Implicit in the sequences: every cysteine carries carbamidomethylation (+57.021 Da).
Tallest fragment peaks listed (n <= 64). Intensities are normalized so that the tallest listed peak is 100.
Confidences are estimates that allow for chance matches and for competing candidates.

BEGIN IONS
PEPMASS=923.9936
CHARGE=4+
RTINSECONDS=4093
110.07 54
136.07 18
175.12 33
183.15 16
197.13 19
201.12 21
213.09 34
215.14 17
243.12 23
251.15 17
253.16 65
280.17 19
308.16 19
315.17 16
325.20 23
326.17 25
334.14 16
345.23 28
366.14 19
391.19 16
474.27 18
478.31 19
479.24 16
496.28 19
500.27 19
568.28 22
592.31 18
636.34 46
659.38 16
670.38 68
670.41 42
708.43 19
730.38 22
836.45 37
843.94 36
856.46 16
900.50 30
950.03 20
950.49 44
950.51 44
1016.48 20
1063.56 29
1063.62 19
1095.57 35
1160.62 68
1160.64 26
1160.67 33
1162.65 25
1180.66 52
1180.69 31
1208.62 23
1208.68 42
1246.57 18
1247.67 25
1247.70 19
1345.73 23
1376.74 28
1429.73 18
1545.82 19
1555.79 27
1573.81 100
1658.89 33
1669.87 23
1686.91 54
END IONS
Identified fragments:
y1 +R 175.12
y3 +AV 345.23
y5 +YQ 636.34
y7 +SL 836.45
y8 +N 950.51
y10 +PI 1160.64
y11 +S 1247.67
y12 +E 1376.74
b4 496.28
b10 1095.57
b11 +L 1208.68
b12 +H 1345.73
b13^2 +N 730.38
b14 +N 1573.81
b15 +I 1686.91
b15^2 843.94
b16^2 +L 900.50
b17^2 +V 950.03
b2-NH3 253.16
b14-H2O 1555.79
b15-NH3 1669.87
a14 1545.82
a15 1658.89
int SL 201.12
int INS 315.17
int PEV 326.17
int NLHN 479.24
immonium H 110.07
Potential peptides:
#1 LRPEVITDGNLHNNILVSSMLESPINSLYQAVR (confidence 0.99)
Formula: C161H266N46O51S
Precursor error: +2.6 ppm
Share of listed intensity explained: 51%
Backbone bonds with an ion: 17 of 32
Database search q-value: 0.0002
Taxon: Mus musculus
Order taken from the database: L1-E4, V5-N10, S18-L21, P24-I25, S27-L28, Y29-Q30, A31-V32

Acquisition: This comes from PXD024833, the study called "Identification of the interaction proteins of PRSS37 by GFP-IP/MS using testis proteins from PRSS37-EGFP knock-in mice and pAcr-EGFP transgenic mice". Origin (species): Mus musculus. Recorded for this sample: material: testis; genotype: PRSS37-EGFP knock-in heterozygous; extract: anti-GFP immunoprecipitation. Cleavage enzyme: trypsin. The measurements were made on TripleTOF 5600.